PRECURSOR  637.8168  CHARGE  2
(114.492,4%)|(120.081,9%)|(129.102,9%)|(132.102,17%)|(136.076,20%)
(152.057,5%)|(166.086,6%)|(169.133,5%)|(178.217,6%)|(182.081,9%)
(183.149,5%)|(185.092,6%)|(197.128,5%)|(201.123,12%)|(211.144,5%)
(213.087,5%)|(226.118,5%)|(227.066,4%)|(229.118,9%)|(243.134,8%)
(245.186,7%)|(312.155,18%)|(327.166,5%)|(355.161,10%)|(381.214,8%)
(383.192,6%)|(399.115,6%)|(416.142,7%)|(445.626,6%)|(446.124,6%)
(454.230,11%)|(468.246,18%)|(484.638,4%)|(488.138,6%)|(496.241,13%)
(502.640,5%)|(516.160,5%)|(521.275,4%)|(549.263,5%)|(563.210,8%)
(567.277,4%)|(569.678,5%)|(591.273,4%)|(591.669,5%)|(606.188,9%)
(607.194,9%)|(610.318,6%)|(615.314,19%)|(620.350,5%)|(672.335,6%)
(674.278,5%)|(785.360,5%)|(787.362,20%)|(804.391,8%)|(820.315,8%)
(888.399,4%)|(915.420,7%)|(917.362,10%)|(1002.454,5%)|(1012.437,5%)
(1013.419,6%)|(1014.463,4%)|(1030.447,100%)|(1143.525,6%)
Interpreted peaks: 120.081 is imm. F, 132.102 is y1, 183.149 is a2, 211.144 is b2, 245.186 is y2, 355.161 is int PQE, 416.142 is int GDQD, 468.246 is b4, 615.314 is b5, 672.335 is b6, 674.278 is int PQEFGD, 787.362 is b7, 915.420 is b8, 1002.454 is a9, 1012.437 is b9-H2O, 1013.419 is b9-NH3, 1030.447 is b9, 1143.525 is b10
Match: LPQEFGDQDIL
ID confidence: 60%
Not ruled out: LPQEFGDQDLL (prob. 35%)
Measured neutral mass: 1273.619 Da

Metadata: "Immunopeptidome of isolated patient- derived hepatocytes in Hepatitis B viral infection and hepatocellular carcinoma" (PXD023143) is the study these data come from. Sample from Homo sapiens. Conditions of this sample: extract: HLA-I bound peptides (immunoprecipitation). Enzyme: none (no digestion step). Fragmentation by HCD; spectra measured on Orbitrap Fusion Lumos.